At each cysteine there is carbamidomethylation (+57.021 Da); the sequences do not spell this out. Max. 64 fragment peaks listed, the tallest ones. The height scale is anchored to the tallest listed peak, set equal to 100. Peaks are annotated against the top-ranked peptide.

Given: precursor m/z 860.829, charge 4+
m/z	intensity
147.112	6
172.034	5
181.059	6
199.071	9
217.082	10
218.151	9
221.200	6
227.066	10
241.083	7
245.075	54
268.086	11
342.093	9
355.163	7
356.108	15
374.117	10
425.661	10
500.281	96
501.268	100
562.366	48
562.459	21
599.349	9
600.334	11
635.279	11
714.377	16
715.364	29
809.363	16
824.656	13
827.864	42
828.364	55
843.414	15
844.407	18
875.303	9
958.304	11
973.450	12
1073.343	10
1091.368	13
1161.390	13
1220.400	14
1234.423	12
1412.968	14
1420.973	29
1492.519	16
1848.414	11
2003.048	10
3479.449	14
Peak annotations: y1 at 147.112 | y2 at 218.151 | y5 at 501.268 | y6 at 600.334 | y7 at 715.364 | y8 at 844.407 | y9 at 973.450 | b2 at 245.075 | b9 at 1091.368 | b10 at 1220.400 | b20++ at 1234.423 | b23++ at 1420.973 | b2-H2O at 227.066 | b3-H2O at 342.093 | b9-H2O at 1073.343 | b19-NH3++ at 1161.390 | a2 at 217.082 | internal PGQ[+0.9840]A at 355.163 | internal EDE-H2O at 356.108 | internal EDE at 374.117
Suggested sequence: EDDEDKDEDEEDEEDKEEDEEEDVPGQ[+0.9840]AK
Confidence: tentative
Other candidates: EDDEDKDEDEEDEEDKEEDEEEDVPGQAK selected as M+1 (speculative)
Source protein: Calreticulin (CALR, P27797)
Species: Homo sapiens
Neutral mass: 3439.287 Da

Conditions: The sample was obtained from Homo sapiens. The sample: strain: NB4; material: cells; medium: RPMI-1640; method: label-free nanoLC-MS/MS, Q Exactive, Top10 HCD. Proteins were proteolysed with trypsin. Fragment ions were generated by HCD.